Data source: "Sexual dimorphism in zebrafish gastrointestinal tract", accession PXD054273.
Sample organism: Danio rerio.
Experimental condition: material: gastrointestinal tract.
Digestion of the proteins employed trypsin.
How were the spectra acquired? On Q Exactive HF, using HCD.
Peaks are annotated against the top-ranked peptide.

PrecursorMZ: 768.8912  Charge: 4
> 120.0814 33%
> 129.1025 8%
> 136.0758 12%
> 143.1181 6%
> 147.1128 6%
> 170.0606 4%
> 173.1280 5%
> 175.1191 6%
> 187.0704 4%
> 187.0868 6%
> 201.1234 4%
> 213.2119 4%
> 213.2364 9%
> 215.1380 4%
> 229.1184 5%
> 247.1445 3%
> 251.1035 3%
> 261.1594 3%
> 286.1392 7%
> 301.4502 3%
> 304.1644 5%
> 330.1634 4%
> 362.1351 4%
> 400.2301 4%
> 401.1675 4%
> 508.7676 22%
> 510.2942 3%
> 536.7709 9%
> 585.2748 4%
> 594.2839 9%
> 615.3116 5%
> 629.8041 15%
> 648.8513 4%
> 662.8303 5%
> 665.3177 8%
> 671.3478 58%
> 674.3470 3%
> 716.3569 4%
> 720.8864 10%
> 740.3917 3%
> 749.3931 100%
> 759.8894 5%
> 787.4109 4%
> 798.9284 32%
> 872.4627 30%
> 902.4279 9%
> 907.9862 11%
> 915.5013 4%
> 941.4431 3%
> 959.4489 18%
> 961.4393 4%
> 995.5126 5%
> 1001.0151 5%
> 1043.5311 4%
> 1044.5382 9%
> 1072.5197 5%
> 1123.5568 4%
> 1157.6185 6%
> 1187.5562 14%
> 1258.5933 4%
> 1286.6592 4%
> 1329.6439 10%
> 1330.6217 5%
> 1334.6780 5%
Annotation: y1 +R at 175.1191 | y4 +PGA at 400.2301 | y10++ at 508.7676 | y13++ +PID at 671.3478 | y14++ +V at 720.8864 | y15++ +G at 749.3931 | y16++ +V at 798.9284 | y17++ +F at 872.4627 | y18++ +A at 907.9862 | y20++ +DA at 1001.0151 | b5 at 615.3116 | b6 +T at 716.3569 | b7 +A at 787.4109 | b8 +D at 902.4279 | b9 +G at 959.4489 | b10 +L at 1072.5197 | b11 +D at 1187.5562 | b12 +A at 1258.5933 | b13 +A at 1329.6439 | y7-NH3 at 740.3917 | y13-NH3++ at 662.8303 | b9-H2O at 941.4431 | a10 at 1044.5382 | internal-AD at 187.0704 | internal-LD-CO at 201.1234 | internal-LD at 229.1184 | internal-FV at 247.1445 | internal-DGL at 286.1392 | internal-FVG at 304.1644 | internal-DGLD at 401.1675 | immonium F at 120.0814
Matches:
#1 LPFQETADGLDAAFVGVPIDTGTSNRPGAR [0.90]
#2 PLFQETADGLDAAFVGVPIDTGTSNRPGAR [0.10]
These differ by one swap of neighbours.
PTMs: none; Formula: C134H210N38O45; Calculated mass: 3071.5312 Da; Mass error: +1.5 ppm; Bond coverage: 16 of 29; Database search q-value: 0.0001; Protein: Agmatinase, mitochondrial (agmat, Q08C97); Location: 76-105; Protein's organism: Danio rerio; Order taken from the database: L1-E5, P18-D20, T21-R26, P27-A29